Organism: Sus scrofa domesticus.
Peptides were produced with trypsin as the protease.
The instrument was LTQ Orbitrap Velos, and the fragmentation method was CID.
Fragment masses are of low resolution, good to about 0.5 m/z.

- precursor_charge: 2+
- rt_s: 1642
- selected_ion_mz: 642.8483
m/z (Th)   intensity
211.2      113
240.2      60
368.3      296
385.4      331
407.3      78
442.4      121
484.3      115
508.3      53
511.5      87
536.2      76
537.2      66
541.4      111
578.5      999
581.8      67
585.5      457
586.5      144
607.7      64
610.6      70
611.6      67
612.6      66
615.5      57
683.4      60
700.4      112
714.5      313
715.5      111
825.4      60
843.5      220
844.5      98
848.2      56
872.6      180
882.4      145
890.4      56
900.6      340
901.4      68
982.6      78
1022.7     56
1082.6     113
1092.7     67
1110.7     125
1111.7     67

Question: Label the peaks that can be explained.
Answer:
368.3,y3-NH3
385.4,y3
442.4,b4
484.3,y4
578.5,y10²⁺
585.5,y5
586.5,y5 isotope
683.4,b6-NH3
700.4,b6
714.5,y6
715.5,y6 isotope
843.5,y7
844.5,y7 isotope
872.6,a8
882.4,b8-H2O
900.6,b8
901.4,b8 isotope
982.6,y8-NH3
1082.6,a10
1092.7,b10-H2O
1110.7,b10
1111.7,b10 isotope

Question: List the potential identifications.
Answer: EGVREETVPLR (prob. 99%)